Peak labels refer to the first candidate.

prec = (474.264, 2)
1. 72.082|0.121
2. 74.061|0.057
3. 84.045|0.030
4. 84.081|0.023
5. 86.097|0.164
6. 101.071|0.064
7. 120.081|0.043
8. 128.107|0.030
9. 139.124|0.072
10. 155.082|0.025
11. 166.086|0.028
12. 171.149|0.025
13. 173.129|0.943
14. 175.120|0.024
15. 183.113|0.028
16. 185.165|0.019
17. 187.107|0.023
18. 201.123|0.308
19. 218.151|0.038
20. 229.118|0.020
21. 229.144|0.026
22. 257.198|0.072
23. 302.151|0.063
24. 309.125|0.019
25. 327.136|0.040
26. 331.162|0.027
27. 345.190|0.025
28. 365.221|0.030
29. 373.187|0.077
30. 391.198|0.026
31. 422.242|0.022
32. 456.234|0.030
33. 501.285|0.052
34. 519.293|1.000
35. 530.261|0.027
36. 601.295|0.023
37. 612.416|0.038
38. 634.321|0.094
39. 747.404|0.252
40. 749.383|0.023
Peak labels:
- y2 +AK, 218.15
- y4 +FG, 422.24
- y5 +P, 519.29
- y6 +D, 634.32
- y7 +L, 747.40
- b2 +SL, 201.12
- b2-H2O, 183.11
- a2, 173.13
- int(LD), 229.12
- int(PFG), 302.15
- int(PFGA), 373.19
- imm(K-NH3), 84.08
- imm(L/I), 86.10
- imm(F), 120.08
ID: SLLDPFGAK [98%]
Modifications: none | Formula: C44H70N10O13 | Calculated monoisotopic mass: 946.5124 Da | Bonds covered: 5 of 8 | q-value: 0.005 | Neutral mass: 946.513 Da | Residues whose order the peaks leave open: S1-L2, F6-G7, A8-K9

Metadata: Material from Homo sapiens was analysed. Sample conditions: extract: MHC class I immunoprecipitated peptides. Digestion protocol: none (no protease). Note that the instrument was orbitrap.